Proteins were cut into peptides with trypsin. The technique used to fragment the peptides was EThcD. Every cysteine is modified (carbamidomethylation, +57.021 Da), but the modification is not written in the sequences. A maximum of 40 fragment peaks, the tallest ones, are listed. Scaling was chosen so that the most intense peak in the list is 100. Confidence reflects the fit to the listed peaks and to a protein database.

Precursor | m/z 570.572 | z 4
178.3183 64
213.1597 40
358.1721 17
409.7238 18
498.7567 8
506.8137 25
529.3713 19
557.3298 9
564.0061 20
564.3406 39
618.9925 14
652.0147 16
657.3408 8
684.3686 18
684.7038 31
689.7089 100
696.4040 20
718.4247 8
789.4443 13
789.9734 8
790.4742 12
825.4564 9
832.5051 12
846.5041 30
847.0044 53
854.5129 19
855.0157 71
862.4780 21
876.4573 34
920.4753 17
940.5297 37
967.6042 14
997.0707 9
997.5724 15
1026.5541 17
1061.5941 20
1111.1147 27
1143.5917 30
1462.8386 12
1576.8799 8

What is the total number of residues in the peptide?
The peptide is 20 residues long.

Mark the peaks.
y16^3 (618.9925), y17^3 (652.0147), y18^3 (689.7089), z4 (557.3298), z6^2 (409.7238), z11^2 (657.3408), z15^2 (876.4573), z18^3 (684.3686), b2 (213.1597), c5 (529.3713), c9 (967.6042), c14 (1462.8386), c15 (1576.8799), c16^2 (862.4780), c17^2 (940.5297), c18^2 (997.0707), c19^2 (1061.5941), y9-H2O (1143.5917), z18^3 iso1 (684.7038), c18^2 iso1 (997.5724)

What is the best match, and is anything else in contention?
IVLVSRPQGAPTPENFRLER
ID confidence: confident, 99%

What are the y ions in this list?
y16, y17 and y18.